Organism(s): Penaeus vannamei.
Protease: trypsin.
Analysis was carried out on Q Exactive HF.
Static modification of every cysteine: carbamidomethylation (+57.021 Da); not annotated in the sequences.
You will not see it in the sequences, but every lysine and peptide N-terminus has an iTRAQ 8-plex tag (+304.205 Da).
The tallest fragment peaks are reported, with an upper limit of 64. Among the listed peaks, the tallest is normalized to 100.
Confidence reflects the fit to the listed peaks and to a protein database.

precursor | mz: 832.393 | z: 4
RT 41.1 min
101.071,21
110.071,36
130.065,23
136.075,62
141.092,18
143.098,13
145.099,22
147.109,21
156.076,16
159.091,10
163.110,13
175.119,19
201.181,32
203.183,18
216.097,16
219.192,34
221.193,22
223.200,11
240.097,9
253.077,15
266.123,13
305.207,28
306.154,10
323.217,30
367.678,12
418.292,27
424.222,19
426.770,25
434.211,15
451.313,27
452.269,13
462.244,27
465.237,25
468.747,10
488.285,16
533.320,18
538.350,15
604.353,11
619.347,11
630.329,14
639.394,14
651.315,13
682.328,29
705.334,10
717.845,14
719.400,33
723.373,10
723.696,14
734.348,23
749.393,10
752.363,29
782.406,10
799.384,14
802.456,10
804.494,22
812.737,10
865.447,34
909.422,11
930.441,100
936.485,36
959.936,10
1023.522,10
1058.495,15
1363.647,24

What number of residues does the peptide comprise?
Residues: 27.

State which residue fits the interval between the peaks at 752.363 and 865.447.
The gap amounts to 113.084; the matching residue is leucine or isoleucine (L/I) at residue mass 113.084.

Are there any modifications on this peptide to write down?
None.

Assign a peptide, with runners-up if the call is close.
CWTLASQQETGYYAPAHQPGAAGDWTR
How sure: almost certain

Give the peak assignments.
930.441 [y9]; 136.075 [imm(Y)]; 110.071 [imm(H)]; 936.485 [b5]; 865.447 [b4]; 752.363 [b3]; 682.328 [y13²⁺]; 462.244 [y3]; 465.237 [b1]; 1363.647 [y13]; 734.348 [b3-H2O]; 101.071 [imm(Q)]; 175.119 [y1]; 216.097 [internal-SQ]; 1058.495 [y10]; 434.211 [internal-PAHQ]; 717.845 [y14²⁺]; 799.384 [y15²⁺]; 651.315 [b2]; 266.123 [internal-HQ]; 909.422 [y17²⁺]; 1023.522 [b6]; 159.091 [imm(W)]; 306.154 [internal-PAH]; 705.334 [y6]; 959.936 [y18²⁺]

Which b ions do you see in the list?
b1, b2, b3, b4, b5 and b6.

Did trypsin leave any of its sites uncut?
No site was missed.